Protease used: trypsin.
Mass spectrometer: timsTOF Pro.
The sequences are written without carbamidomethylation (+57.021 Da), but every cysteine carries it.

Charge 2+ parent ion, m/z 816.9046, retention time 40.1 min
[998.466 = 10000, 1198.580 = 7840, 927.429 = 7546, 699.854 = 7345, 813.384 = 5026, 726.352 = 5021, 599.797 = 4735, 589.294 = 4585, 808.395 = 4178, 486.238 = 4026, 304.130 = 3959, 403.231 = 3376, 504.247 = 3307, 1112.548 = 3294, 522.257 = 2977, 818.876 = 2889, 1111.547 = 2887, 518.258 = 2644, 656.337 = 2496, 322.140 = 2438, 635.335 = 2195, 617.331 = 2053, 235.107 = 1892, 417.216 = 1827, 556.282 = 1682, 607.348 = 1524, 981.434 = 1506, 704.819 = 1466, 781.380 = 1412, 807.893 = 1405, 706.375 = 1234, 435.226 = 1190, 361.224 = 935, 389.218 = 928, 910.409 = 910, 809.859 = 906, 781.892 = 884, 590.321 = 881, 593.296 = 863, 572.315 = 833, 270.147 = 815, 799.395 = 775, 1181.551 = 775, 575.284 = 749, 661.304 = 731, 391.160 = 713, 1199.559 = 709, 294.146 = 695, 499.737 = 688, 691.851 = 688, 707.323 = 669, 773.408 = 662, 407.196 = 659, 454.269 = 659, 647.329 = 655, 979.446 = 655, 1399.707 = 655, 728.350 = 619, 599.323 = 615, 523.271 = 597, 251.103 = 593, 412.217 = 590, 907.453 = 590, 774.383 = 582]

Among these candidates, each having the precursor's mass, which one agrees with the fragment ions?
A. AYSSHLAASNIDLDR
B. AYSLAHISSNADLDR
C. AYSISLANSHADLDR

Answer: C
Number of matched b and y ions: 7 for A, 11 for B and 23 for C.

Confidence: confident
Assigned peaks: 998.47 y9, 1198.58 y11, 927.43 y8, 699.85 y13^2, 813.38 y7, 726.35 y6, 599.80 y11^2, 589.29 y5, 808.40 parent-17^2, 304.13 b3-18, 403.23 y3, 504.25 b5-18, 1112.55 y10 13C, 522.26 b5, 1111.55 y10, 518.26 y4, 656.34 y12^2, 322.14 b3, 635.34 b6, 617.33 b6-18, 235.11 b2, 417.22 b4-18, 556.28 y10^2, 607.35 a6, 981.43 y9-17, 781.38 y14^2, 807.89 parent-18^2, 706.38 b7, 435.23 b4, 910.41 y8-17, 1181.55 y11-17, 294.15 a3, 499.74 y9^2, 407.20 y7^2, 647.33 y12-18^2, 251.10 int(YS), 907.45 b9